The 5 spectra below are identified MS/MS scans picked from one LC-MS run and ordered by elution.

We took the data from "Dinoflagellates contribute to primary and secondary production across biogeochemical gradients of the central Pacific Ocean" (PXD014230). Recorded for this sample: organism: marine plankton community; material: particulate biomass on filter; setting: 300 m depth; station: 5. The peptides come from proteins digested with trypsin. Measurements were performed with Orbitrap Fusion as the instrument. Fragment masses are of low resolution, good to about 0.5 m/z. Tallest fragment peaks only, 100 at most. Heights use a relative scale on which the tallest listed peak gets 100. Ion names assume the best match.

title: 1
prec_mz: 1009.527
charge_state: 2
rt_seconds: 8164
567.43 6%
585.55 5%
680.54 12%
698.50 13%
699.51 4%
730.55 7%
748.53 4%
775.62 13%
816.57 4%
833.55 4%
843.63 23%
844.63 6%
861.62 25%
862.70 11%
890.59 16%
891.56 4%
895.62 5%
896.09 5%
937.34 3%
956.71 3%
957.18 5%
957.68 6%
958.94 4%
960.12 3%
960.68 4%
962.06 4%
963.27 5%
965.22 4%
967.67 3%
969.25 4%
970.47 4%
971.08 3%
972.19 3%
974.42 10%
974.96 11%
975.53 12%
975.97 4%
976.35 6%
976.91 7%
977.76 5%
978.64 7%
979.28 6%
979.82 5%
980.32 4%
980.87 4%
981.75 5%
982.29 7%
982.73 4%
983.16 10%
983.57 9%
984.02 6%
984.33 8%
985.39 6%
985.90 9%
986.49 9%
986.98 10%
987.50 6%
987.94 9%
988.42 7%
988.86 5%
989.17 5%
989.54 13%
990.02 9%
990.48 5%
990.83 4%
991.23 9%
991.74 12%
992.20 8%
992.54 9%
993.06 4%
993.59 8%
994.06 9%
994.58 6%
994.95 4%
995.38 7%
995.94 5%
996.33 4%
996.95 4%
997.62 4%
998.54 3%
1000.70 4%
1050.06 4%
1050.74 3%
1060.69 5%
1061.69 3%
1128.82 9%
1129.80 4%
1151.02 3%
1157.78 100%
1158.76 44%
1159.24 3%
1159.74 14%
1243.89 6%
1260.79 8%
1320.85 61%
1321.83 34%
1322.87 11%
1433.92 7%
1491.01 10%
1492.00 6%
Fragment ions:
y7: 775.62
y8: 890.59
y9: 989.54
y10: 1060.69
y11: 1157.78
y12: 1320.85
y13: 1433.92
y14: 1491.01
y18++: 974.42
b6: 585.55
b7: 698.50
b8: 861.62
b11: 1128.82
b12: 1243.89
b6-H2O: 567.43
b7-H2O: 680.54
b8-H2O: 843.63
a8: 833.55
b7 M+1: 699.51
b8 M+1: 862.70
y8 M+1: 891.56
y10 M+1: 1061.69
b11 M+1: 1129.80
y11 M+1: 1158.76
y12 M+1: 1321.83
y14 M+1: 1492.00
Ranked matches:
1. ALTELGIYPAVDPLDSTSR (99%)
PTMs: none; Share of listed intensity explained: 51%; Backbone bonds with an ion: 9 of 18; Precursor neutral mass: 2017.039 Da

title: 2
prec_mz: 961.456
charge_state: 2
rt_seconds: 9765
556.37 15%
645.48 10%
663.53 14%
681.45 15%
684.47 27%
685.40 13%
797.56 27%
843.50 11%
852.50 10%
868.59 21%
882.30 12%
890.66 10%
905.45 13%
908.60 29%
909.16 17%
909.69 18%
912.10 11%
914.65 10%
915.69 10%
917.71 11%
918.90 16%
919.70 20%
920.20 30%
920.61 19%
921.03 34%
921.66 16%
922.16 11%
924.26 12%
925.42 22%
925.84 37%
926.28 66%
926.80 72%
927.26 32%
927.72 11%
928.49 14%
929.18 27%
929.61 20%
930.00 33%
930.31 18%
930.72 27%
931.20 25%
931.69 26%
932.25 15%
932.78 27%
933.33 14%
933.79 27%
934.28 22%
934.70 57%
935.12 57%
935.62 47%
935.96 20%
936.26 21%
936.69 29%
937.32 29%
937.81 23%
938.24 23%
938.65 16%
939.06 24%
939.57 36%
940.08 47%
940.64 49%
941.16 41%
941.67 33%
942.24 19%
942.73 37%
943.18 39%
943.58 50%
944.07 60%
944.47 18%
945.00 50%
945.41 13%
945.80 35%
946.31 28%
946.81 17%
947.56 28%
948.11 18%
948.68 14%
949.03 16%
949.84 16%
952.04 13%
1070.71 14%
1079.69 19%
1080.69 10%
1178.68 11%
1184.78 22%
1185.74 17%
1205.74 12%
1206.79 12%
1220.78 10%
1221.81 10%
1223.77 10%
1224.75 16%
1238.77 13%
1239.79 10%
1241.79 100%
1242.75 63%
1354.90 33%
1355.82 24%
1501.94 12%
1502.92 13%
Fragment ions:
y9: 1070.71
y10: 1184.78
y11: 1241.79
y12: 1354.90
y13: 1501.94
b6: 681.45
b8: 852.50
b9: 939.57
b12: 1224.75
b6-H2O: 663.53
b12-H2O: 1206.79
y10 M+1: 1185.74
y11 M+1: 1242.75
y12 M+1: 1355.82
y13 M+1: 1502.92
Ranked matches:
1. MSTTFIGNSTAIQEM(ox)FK (90%)
PTMs: oxidation on M15; Share of listed intensity explained: 16%; Backbone bonds with an ion: 7 of 16; Precursor neutral mass: 1920.897 Da

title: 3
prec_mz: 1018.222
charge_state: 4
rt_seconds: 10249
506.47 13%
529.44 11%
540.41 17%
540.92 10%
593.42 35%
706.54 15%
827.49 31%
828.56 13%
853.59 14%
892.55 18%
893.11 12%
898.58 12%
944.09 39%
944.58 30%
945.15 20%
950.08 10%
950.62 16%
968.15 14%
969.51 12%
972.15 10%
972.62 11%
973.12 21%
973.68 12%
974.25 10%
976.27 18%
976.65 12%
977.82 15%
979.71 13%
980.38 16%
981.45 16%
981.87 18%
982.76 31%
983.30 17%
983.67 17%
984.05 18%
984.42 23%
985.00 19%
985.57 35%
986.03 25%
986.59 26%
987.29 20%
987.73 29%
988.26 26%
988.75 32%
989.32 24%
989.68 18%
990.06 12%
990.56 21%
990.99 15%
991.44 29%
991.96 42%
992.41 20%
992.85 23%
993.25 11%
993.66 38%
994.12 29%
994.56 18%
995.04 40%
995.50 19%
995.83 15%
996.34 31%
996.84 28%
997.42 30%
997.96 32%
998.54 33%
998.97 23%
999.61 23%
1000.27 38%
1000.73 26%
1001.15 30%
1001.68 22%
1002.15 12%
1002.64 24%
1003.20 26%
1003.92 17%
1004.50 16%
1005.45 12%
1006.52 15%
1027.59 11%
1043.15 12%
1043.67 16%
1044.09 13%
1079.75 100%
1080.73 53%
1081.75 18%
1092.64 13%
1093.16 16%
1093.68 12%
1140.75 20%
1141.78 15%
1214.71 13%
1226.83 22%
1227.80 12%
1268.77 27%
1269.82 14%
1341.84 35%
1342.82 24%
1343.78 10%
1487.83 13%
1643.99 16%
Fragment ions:
y4: 506.47
y5: 593.42
y6: 706.54
y7: 853.59
y8: 982.76
y9: 1079.75
y10: 1226.83
y11: 1341.84
y18++: 985.57
y19++: 1043.15
y20++: 1092.64
b8: 827.49
b9: 898.58
b10: 1027.59
b11: 1140.75
b12: 1268.77
b15: 1643.99
b17++: 944.09
b18++: 993.66
b8 M+1: 828.56
y9 M+1: 1080.73
b11 M+1: 1141.78
y10 M+1: 1227.80
b12 M+1: 1269.82
y11 M+1: 1342.82
Ranked matches:
1. SLGQNPTEAELQDM(ox)INEVDADGNGTIDFPEFLSLM(ox)AR (99%)
PTMs: oxidation on M14 and oxidation on M35; Share of listed intensity explained: 30%; Backbone bonds with an ion: 17 of 36; Precursor neutral mass: 4068.859 Da

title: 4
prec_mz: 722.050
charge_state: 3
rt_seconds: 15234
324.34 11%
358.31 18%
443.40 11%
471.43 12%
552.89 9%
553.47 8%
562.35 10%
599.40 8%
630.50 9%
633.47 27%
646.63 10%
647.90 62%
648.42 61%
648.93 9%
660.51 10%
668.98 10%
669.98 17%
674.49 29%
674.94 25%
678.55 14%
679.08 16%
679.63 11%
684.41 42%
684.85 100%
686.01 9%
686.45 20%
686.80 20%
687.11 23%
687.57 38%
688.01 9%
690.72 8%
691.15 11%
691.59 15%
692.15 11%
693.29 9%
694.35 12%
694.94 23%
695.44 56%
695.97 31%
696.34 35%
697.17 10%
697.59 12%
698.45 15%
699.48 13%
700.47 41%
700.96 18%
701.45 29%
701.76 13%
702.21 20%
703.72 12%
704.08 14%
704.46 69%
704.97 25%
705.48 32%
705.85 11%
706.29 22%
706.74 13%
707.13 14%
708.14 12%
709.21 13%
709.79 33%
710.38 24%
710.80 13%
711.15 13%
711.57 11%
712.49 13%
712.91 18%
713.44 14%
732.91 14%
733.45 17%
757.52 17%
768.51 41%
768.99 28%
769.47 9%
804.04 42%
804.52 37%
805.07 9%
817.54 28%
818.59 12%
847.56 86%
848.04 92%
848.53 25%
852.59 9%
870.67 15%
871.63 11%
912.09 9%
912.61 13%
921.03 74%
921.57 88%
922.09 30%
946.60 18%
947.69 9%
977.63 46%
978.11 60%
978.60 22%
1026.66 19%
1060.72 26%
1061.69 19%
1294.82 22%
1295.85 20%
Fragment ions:
y4: 562.35
y5: 633.47
y7: 817.54
y8: 946.60
y9: 1060.72
y10++: 599.40
y11++: 647.90
y13++: 732.91
y14++: 768.51
y15++: 804.04
y16++: 847.56
y17++: 921.03
y18++: 977.63
y19+++: 684.41
b3: 324.34
b4: 471.43
b7: 700.47
b11++: 552.89
b13++: 674.49
y6 or y12++: 704.46
b8 or b15-H2O++: 757.52
y7 M+1: 818.59
y8 M+1: 947.69
y9 M+1: 1061.69
Ranked matches:
1. LPLFSAAGLPHNEIAAQVC(cam)R (99%)
PTMs: carbamidomethylation on C19; Share of listed intensity explained: 31%; Backbone bonds with an ion: 14 of 19; Precursor neutral mass: 2163.128 Da

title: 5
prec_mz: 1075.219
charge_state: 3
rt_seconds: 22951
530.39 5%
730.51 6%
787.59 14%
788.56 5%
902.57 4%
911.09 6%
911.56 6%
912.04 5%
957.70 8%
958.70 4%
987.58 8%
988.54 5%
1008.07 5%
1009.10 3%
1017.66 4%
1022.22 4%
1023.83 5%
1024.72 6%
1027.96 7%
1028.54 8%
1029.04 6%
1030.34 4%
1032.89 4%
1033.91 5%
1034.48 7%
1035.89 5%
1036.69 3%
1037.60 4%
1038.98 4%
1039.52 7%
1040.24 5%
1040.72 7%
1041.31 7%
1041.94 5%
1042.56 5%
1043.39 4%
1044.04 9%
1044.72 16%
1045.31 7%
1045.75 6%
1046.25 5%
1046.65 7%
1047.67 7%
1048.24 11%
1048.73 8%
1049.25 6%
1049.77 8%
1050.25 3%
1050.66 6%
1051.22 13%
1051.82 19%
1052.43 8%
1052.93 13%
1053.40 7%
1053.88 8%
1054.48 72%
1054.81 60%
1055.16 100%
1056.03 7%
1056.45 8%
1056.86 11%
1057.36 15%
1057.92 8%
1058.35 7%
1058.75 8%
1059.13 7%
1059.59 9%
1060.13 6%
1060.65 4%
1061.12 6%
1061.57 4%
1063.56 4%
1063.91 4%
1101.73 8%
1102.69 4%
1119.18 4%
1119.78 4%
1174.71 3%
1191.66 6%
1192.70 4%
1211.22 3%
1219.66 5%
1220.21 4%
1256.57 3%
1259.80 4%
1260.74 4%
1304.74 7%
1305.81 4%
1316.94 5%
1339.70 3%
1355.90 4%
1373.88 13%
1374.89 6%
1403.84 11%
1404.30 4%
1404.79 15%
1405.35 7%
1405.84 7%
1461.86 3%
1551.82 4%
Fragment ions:
y4: 530.39
y6: 730.51
y7: 787.59
y9: 957.70
y10: 1044.72
y11: 1101.73
y13: 1259.80
y15: 1373.88
y19++: 911.09
y23++: 1119.18
b9: 987.58
b11: 1191.66
b12: 1304.74
b13: 1403.84
y7 M+1: 788.56
y9 M+1: 958.70
b9 M+1: 988.54
y11 M+1: 1102.69
b11 M+1: 1192.70
b12 M+1: 1305.81
y15 M+1: 1374.89
Ranked matches:
1. LADQC(cam)TGLQGFLVFNSVGGGTGSGLGSLLLER (90%)
PTMs: carbamidomethylation on C5; Share of listed intensity explained: 17%; Backbone bonds with an ion: 12 of 31; Precursor neutral mass: 3222.635 Da